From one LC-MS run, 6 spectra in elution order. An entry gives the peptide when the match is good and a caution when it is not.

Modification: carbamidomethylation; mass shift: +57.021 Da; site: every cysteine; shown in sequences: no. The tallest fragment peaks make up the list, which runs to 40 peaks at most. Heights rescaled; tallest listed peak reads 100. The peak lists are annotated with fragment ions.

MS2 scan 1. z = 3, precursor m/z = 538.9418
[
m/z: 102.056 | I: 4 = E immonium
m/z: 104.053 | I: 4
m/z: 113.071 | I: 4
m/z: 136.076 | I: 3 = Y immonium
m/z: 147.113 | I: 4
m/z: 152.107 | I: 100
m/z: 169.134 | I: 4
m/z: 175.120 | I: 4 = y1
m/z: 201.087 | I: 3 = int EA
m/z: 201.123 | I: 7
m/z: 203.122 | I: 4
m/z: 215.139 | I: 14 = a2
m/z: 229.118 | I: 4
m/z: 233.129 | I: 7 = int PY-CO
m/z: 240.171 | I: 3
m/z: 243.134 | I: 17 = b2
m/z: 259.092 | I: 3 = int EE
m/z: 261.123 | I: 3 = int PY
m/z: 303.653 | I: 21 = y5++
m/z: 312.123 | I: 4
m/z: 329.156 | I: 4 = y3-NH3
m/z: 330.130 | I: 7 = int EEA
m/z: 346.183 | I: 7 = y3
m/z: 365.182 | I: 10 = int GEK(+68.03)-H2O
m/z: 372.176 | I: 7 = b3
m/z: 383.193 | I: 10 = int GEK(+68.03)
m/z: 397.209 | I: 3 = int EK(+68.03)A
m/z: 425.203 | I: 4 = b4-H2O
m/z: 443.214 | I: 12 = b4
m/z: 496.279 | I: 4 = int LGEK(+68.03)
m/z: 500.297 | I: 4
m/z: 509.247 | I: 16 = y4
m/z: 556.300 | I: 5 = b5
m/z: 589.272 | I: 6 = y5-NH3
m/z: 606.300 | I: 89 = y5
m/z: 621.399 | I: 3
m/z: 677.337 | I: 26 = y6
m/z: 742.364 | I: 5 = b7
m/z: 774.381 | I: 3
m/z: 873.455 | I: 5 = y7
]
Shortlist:
1) IEEALGEK(+68.03)APYNGR, probability 0.99
Modified residues: crotonylation on K8; Calculated monoisotopic mass: 1613.8049 Da

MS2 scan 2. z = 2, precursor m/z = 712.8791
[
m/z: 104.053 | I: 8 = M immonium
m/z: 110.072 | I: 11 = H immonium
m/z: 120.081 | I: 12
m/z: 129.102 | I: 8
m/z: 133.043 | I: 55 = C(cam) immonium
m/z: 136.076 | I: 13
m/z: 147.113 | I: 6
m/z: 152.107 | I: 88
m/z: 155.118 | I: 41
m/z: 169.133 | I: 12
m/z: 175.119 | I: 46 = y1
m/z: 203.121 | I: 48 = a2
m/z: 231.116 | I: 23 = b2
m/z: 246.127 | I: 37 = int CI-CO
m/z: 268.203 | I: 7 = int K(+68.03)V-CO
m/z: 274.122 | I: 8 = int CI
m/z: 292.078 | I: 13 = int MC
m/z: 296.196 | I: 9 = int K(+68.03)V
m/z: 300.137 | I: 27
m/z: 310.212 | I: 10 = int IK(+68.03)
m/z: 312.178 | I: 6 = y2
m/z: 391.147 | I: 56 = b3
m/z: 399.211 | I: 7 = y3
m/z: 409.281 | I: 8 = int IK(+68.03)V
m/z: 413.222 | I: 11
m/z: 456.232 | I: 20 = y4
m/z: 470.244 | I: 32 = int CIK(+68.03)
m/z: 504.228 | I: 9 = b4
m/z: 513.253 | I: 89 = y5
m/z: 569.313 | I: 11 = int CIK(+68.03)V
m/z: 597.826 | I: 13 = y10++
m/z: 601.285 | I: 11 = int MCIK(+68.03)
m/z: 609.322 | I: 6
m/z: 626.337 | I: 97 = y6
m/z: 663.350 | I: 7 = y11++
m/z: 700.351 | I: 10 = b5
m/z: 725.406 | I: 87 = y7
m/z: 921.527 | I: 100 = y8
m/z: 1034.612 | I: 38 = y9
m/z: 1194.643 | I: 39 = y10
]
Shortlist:
1) VMCIK(+68.03)VLGGSHR, probability 0.99
Modified residues: crotonylation on K5; Calculated monoisotopic mass: 1423.7428 Da

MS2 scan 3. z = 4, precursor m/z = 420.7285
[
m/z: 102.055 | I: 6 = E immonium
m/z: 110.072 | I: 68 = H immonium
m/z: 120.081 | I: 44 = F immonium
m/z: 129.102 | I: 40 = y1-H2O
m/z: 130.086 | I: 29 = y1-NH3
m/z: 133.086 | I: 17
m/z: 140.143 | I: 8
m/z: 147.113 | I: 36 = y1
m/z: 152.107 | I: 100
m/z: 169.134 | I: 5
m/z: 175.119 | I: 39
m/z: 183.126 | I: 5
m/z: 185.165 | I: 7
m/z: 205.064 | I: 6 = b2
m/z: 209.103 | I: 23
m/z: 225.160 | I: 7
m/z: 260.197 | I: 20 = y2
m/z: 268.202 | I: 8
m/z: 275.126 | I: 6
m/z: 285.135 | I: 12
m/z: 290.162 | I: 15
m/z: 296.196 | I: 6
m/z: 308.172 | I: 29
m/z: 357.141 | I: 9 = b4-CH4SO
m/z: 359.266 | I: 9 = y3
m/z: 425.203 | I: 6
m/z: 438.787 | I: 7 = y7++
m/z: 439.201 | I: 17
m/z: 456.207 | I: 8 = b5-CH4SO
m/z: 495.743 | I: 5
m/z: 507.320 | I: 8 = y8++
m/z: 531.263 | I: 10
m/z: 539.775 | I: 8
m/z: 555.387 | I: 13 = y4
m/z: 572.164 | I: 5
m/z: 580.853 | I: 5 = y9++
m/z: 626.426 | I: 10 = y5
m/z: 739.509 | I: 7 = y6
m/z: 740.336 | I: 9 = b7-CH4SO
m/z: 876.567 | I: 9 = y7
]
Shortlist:
1) M(+15.99)GSEVFHHLAK(+68.03)VLK, probability 0.99
Modified residues: oxidation on M1 and crotonylation on K11; Calculated monoisotopic mass: 1678.8865 Da

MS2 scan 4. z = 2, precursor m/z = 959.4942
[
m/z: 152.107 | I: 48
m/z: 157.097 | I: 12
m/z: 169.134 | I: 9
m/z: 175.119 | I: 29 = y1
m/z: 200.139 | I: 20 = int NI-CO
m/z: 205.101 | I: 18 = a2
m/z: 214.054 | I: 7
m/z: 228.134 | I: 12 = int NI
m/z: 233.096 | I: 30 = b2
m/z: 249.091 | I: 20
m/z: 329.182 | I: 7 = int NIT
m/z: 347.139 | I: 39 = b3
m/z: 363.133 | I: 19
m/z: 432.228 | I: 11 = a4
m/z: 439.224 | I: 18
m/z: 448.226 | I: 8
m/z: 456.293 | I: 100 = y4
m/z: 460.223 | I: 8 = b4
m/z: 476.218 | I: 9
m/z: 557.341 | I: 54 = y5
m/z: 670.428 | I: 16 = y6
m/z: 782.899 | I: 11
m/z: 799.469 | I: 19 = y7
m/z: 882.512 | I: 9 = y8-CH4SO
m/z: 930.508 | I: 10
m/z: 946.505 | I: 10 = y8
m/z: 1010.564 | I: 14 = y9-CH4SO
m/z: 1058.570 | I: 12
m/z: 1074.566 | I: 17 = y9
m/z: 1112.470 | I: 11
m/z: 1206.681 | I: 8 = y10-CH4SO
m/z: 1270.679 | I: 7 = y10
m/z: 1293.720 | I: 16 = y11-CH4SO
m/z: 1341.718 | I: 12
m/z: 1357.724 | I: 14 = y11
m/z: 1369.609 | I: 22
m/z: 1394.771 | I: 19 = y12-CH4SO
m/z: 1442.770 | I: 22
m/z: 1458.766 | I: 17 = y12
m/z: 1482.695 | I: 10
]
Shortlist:
1) TMNITSK(+68.03)QM(+15.99)EITPAIR, probability 0.98
Modified residues: crotonylation on K7 and oxidation on M9; Calculated monoisotopic mass: 1916.9700 Da

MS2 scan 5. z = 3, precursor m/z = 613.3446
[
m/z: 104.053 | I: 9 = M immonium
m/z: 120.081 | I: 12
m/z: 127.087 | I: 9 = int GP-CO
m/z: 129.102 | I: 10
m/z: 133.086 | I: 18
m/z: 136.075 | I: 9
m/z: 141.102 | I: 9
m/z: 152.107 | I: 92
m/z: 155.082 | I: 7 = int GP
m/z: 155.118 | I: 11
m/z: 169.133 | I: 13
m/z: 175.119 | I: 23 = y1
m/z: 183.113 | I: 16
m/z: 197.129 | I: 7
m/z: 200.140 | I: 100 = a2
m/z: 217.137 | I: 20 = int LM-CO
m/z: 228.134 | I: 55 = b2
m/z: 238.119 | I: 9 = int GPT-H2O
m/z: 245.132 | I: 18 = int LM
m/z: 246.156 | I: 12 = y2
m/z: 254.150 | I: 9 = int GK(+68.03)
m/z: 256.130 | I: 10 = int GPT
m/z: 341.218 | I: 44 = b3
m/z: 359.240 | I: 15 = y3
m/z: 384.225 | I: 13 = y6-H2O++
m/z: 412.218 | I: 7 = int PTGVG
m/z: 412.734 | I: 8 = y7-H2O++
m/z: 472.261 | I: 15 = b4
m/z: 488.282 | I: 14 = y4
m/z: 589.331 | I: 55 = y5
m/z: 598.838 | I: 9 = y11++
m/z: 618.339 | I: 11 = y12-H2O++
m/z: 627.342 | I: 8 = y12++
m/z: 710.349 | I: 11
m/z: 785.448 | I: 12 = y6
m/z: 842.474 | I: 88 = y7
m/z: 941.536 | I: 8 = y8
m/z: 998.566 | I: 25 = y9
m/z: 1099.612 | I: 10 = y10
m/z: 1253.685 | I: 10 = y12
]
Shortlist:
1) NILMIGPTGVGK(+68.03)TEIAR, probability 0.99
Modified residues: crotonylation on K12; Calculated monoisotopic mass: 1837.0132 Da

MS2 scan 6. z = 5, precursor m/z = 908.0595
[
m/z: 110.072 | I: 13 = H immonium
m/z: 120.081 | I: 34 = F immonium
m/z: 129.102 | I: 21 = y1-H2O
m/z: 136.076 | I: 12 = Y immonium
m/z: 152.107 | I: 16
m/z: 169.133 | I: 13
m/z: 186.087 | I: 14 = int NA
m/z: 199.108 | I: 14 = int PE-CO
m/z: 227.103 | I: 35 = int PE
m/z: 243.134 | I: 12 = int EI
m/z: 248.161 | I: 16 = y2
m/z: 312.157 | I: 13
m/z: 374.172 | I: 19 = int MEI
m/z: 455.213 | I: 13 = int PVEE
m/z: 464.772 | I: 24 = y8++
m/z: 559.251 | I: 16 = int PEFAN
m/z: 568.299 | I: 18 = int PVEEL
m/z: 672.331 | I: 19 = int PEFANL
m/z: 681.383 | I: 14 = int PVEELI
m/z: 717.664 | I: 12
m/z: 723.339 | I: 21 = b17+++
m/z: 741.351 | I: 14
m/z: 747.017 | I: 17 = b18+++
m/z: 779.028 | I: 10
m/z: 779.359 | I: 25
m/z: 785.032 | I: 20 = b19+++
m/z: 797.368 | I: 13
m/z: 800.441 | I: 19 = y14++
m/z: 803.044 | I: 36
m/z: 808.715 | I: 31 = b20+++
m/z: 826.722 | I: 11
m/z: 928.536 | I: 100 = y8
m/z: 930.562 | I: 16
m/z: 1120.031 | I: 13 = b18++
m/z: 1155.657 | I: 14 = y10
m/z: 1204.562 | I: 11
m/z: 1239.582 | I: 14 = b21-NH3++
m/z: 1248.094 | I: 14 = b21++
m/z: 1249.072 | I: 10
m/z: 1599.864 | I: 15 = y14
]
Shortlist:
1) QTMEIHHTK(+68.03)HHQTYVNNANAALESLPEFANLPVEELITK, probability 0.60

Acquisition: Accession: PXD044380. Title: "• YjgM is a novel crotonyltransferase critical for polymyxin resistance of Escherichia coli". Species: Escherichia coli. The study asks whether lysine crotonylation occurs in Escherichia coli and how the crotonyltransferase YjgM affects polymyxin resistance through crotonylation of PmrA. Crotonylated peptides were enriched from whole-cell protein digests and analysed by LC-MS/MS. Only one wild-type run is deposited here. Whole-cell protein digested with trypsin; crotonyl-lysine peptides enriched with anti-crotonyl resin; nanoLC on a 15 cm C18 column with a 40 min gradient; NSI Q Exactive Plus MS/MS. Digest: trypsin. Acquired with HCD fragmentation.